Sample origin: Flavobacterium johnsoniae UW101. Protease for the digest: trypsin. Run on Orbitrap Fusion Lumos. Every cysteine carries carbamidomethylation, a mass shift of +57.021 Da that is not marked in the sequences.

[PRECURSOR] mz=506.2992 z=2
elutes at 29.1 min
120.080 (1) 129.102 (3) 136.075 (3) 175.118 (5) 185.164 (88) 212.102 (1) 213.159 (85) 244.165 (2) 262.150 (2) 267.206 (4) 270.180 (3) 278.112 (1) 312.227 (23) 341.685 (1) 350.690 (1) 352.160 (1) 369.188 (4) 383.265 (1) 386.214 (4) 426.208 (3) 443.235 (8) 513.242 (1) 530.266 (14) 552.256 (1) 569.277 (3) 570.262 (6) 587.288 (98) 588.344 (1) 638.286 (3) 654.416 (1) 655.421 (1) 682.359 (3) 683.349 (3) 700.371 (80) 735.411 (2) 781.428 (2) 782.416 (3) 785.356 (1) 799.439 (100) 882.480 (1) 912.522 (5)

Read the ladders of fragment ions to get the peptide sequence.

The precursor ion at m/z 506.2992 carries charge 2+, so its neutral mass is 1010.584 Da.

y series, C-terminal end first, starting from the mass of water plus a proton (19.018):
y1 175.118: +156.100 = R
y3 386.214: +211.096 = a gap that may be N + P (this step gives no order)
y4 443.235: +57.021 = G
y5 530.266: +87.031 = S
y6 587.288: +57.022 = G
y7 700.371: +113.083 = L/I
y8 799.439: +99.068 = V
y9 912.522: +113.083 = L/I
Last y ion to whole peptide (MH+): 99.07 = V

In the b series, reading runs from the N-terminus and begins at a proton (1.007):
b2 213.159: +212.152 = a gap that may be L/I + V (this step gives no order)
b3 312.227: +99.068 = V

These singly charged ions give only part of the sequence: VLVLGSG[gap 211.096]R. Read L as L or I.

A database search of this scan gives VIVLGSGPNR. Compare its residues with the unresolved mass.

The gap of 211.096 is PN, calculated 211.096.
Whole peptide: calculated 1010.587 Da, measured 1010.584.

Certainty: almost certain
Fragment assignments: 175.12 is y1, 185.16 is a2, 212.10 is int. PN, 213.16 is b2, 270.18 is int. VLG, 312.23 is b3, 341.69 is y7-H2O^2, 350.69 is y7^2, 369.19 is y3-NH3, 383.27 is int. IVLG, 386.21 is y3, 426.21 is y4-NH3, 443.24 is y4, 513.24 is y5-NH3, 530.27 is y5, 569.28 is y6-H2O, 570.26 is y6-NH3, 587.29 is y6, 682.36 is y7-H2O, 683.35 is y7-NH3, 700.37 is y7, 781.43 is y8-H2O, 782.42 is y8-NH3, 799.44 is y8, 912.52 is y9